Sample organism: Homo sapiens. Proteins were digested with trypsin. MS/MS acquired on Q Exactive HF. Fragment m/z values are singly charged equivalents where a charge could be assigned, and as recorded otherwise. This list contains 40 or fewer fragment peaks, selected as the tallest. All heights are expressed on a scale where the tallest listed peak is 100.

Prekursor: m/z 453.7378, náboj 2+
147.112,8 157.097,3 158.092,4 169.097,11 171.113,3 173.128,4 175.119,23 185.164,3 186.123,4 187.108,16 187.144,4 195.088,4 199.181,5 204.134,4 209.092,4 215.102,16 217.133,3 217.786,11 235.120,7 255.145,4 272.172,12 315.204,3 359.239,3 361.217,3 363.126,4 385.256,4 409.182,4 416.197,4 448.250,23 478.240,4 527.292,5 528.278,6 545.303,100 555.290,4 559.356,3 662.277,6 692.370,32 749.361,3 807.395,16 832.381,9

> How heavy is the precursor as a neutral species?
In daltons, 905.461, from (m/z − 1.00728) × 2.

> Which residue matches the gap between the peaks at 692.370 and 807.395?
Subtraction gives 115.025, which matches the residue mass of aspartate (D) (115.027).

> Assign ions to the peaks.
y1 +R 175.119 | y3 +SV 361.217 | y4 +S 448.250 | y5 +P 545.303 | y6 +F 692.370 | y7 +D 807.395 | b2 +VD 215.102 | y1-NH3 158.092 | y5-H2O 527.292 | y5-NH3 528.278 | a2 187.108

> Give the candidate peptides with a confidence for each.
VDFPSSVR [99%]

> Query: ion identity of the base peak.
The m/z 545.303 peak is y5, meaning the last 5 residues (PSSVR), charge 1+.

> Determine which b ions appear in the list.
b2.